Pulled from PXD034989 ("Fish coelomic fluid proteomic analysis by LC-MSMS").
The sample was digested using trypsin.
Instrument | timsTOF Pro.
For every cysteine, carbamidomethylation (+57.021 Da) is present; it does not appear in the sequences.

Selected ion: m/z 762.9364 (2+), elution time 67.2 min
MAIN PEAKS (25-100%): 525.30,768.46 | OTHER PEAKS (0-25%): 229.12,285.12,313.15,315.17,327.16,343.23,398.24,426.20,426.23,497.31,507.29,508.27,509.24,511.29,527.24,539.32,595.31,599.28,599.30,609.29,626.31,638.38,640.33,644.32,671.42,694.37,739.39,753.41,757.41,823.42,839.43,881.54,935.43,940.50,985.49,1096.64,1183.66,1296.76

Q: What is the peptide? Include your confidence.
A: VELSNTIPSQLVPK 99%

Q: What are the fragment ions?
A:
ion	m/z
y7	768.46
int. PSQLV	525.30
int. NTIP	426.23
y8	881.54
b6-H2O	626.31
y11	1183.66
b7-H2O	739.39
y10	1096.64
b6	644.32
b2	229.12
b7	757.41
y12	1296.76
int. PSQ	313.15
y6	671.42
y3	343.23

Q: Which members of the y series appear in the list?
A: y3, y6, y7, y8, y10, y11 and y12.

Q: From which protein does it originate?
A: Complement C5 (c5, A0A8C7QHH6, Oncorhynchus mykiss), residues 972 to 985; number of other genes with the same peptide: 2.